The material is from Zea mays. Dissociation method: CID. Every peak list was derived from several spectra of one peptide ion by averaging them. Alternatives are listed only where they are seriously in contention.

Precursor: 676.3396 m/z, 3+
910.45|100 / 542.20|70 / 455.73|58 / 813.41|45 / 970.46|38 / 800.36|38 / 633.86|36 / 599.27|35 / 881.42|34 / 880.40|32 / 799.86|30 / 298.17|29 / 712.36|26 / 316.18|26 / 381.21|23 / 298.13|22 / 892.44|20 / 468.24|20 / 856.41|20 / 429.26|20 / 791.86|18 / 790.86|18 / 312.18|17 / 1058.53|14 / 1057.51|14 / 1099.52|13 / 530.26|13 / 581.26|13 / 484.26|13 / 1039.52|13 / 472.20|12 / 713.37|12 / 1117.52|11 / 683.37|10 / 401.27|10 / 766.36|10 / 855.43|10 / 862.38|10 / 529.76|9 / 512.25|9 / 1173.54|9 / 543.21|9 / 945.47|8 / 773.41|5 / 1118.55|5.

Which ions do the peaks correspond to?
298.13: internal PAE, 298.17: b3-H2O, 312.18: internal PTI, 316.18: b3, 381.21: y3, 401.27: a4, 429.26: b4, 455.73: y8 2+, 468.24: y4, 530.26: internal PTIMS, 542.20: internal PAEED, 543.21: internal PAEED M+1, 581.26: y5-H2O, 599.27: y5, 712.36: y6, 790.86: y14-H2O 2+, 799.86: y14 2+, 800.36: y14 2+ M+1, 813.41: y7, 855.43: b8, 856.41: y15 2+, 892.44: y8-H2O, 910.45: y8, 970.46: b9, 1039.52: y9-H2O, 1057.51: y9, 1058.53: y9 M+1, 1099.52: b10-H2O, 1117.52: b10

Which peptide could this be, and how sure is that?
TTILPAEEDFPTIMSSFK (near certain, 99%)

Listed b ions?
b3, b4, b8, b9 and b10.

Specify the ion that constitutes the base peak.
m/z 910.45 is labelled y8, which refers to the last 8 residues (PTIMSSFK), charge 1+.

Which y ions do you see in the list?
y3, y4, y5, y6, y7, y8, y9, y14 and y15.